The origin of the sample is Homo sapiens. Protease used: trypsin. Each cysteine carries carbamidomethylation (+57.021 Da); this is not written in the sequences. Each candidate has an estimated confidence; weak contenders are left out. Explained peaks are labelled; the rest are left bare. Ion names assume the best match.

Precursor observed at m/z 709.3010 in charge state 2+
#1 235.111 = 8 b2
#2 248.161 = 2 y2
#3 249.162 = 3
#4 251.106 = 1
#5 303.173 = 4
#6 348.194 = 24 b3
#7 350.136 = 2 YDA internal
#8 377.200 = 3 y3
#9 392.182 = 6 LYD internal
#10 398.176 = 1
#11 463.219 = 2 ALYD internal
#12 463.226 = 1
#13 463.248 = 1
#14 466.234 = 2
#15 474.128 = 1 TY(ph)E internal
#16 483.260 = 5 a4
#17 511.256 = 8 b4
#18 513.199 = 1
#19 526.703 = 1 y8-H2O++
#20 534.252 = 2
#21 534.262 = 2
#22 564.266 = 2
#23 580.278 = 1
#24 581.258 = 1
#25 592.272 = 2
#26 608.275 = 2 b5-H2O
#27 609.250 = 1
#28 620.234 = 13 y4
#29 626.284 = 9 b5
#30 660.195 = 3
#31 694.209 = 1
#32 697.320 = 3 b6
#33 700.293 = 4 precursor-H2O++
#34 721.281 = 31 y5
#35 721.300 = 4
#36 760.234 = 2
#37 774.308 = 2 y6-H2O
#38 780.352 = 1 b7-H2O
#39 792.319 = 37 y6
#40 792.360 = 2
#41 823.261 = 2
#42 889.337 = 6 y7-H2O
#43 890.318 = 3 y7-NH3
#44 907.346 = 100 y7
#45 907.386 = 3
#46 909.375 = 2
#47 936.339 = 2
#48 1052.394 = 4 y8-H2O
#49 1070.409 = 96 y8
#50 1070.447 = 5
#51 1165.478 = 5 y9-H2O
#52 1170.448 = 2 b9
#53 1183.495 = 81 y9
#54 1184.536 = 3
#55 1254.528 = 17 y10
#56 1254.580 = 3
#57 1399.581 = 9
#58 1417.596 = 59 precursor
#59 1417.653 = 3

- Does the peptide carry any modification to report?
  Yes. To be listed: phosphorylation on Y8.

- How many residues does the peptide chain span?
  Its length is 11 residues.

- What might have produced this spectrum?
  1. YALYDATY(ph)ETK - very high

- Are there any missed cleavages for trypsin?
  No site was missed.